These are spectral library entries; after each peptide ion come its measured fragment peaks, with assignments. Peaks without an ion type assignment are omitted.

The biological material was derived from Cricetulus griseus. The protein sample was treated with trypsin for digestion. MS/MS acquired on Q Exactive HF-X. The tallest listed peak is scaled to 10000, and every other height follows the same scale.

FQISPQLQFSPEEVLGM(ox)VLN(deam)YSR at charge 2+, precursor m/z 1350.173
226.118;4446 (int(PQ))
242.149;981 (int(QI))
259.108;959 (b2-NH3)
262.151;2141 (y2)
276.134;8418 (b2)
339.203;3071 (int(PQL))
389.217;2004 (b3)
425.214;5317 (y3)
426.232;2074 (int(QISP))
458.238;1129 (b4-H2O)
467.259;3298 (int(PQLQ))
476.249;1432 (b4)
540.240;3301 (y4)
614.328;1953 (int(PQLQF))
653.327;2812 (y5)
683.350;1091 (b6-H2O)
684.336;1038 (b6-NH3)
701.362;3274 (b6)
752.393;2476 (y6)
814.450;1736 (b7)
892.449;2627 (y8-CH4SO)
942.510;737 (b8)
956.445;4065 (y8)
1005.532;1694 (y9-CH4SO)
1069.540;2751 (y9)
1080.549;1061 (y19-CH4SO++)
1089.567;1300 (b9)
1112.561;1768 (y19++)
1168.598;1338 (y10)
1233.655;790 (y11-CH4SO)
1297.642;1027 (y11)
1459.744;7046 (y13-CH4SO)
1523.741;10000 (y13)
1546.779;5322 (y14-CH4SO)
1610.769;7163 (y14)
1693.841;4343 (y15-CH4SO)
1757.845;5024 (y15)
1821.913;2490 (y16-CH4SO)
1868.888;2042 (y16-NH3)
1885.908;3135 (y16)
1999.004;1794 (y17)
2160.141;2184 (b19)
2224.102;2639 (y19)
2311.125;938 (y20)
Assignment confidence: firm

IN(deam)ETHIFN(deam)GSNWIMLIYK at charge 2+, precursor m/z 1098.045
159.092;4419 (immonium W)
223.155;1024 (int(HI-CO))
229.118;945 (b2)
239.114;1163 (int(TH))
245.132;1090 (int(IM))
251.151;1614 (int(HI))
292.166;734 (y2-H2O)
310.176;7930 (y2)
350.144;728 (int(ETH-H2O))
352.198;948 (int(THI))
358.216;1069 (int(IML))
368.154;1041 (int(ETH))
423.258;3152 (y3)
483.183;1152 (int(N(deam)ETH))
536.346;3220 (y4)
568.274;5786 (a5)
578.259;2803 (b5-H2O)
596.268;10000 (b5)
667.385;3406 (y5)
681.359;2499 (a6)
691.338;985 (b6-H2O)
699.807;1586 (b12-NH3++)
708.314;4529 (b12++)
709.351;8369 (b6)
756.346;699 (b13-NH3++)
764.853;2024 (b13++)
780.470;1064 (y6)
821.368;891 (b14-H2O++)
830.374;737 (b14++)
856.413;1984 (b7)
868.941;1305 (y14++)
971.454;2791 (b8)
1211.531;945 (b11-H2O)
1224.641;2490 (y10)
1229.545;3513 (b11)
1339.680;2258 (y11)
1415.627;3647 (b12)
1486.741;7808 (y12)
1528.709;2515 (b13)
1599.828;2830 (y13)
1659.761;1644 (b14)
1772.830;1735 (b15)
1885.911;991 (b16)
Assignment confidence: firm

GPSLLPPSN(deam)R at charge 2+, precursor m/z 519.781
86.097;2759 (immonium L/I)
127.087;1638 (a2)
155.081;1019 (b2)
167.080;255 (int(PS-H2O))
173.128;347 (int(SL-CO))
175.119;1843 (y1)
185.093;316 (int(PS))
201.123;369 (int(SL))
224.103;1236 (b3-H2O)
242.113;1242 (b3)
286.146;737 (y5++)
327.202;1000 (a4)
337.187;1488 (b4-H2O)
355.198;850 (b4)
397.173;258 (int(PPSN(deam)))
440.286;1404 (a5)
450.271;1056 (b5-H2O)
468.281;374 (b5)
474.236;471 (y4)
553.273;815 (y5-H2O)
554.260;476 (y5-NH3)
571.283;10000 (y5)
684.367;2048 (y6)
797.453;417 (y7)
884.483;669 (y8)
Assignment confidence: good

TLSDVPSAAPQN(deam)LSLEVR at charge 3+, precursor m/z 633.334
167.082;629 (int(PS-H2O))
173.129;669 (int(LS-CO))
175.119;1939 (y1)
185.093;853 (int(PS))
187.144;8891 (a2)
201.125;1107 (int(LS))
215.139;3271 (b2)
226.119;3123 (int(PQ))
229.119;743 (int(N(deam)L))
238.119;1569 (int(PSA-H2O))
256.129;2753 (int(PSA))
274.187;3340 (y2)
316.150;650 (int(LSD))
327.165;2962 (int(PSAA))
341.146;3741 (int(PQN(deam)))
399.185;1020 (b4-H2O)
403.233;1119 (y3)
417.199;1885 (b4)
454.230;859 (int(PQN(deam)L))
471.255;646 (y8-H2O++)
488.273;892 (a5)
498.256;1456 (b5-H2O)
516.261;825 (b5)
516.321;1071 (y4)
520.275;1905 (y9-NH3++)
528.788;6834 (y9++)
603.347;5741 (y5)
691.864;815 (y13++)
716.432;4263 (y6)
771.392;845 (b8)
824.415;682 (b9-H2O)
831.459;7405 (y7)
842.424;909 (b9)
942.490;1403 (y8-NH3)
959.514;3063 (y8)
1056.568;10000 (y9)
1127.609;973 (y10)
1382.728;685 (y13)
Assignment confidence: firm